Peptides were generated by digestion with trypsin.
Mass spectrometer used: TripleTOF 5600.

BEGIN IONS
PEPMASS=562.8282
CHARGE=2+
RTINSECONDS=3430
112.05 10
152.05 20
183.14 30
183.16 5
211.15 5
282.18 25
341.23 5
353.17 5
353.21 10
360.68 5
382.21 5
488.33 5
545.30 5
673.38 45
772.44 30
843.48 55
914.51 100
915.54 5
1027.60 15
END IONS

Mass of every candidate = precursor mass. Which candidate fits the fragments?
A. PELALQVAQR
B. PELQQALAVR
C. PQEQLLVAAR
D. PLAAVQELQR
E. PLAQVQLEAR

PLAAVQELQR, option D. b and y ions matched in the spectrum: 1 for A, 1 for B, 1 for C, 7 for D and 5 for E.

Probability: 0.98
Annotated peaks: {"211.15": "b2", "282.18": "b3", "673.38": "y5", "772.44": "y6", "843.48": "y7", "914.51": "y8", "1027.60": "y9"}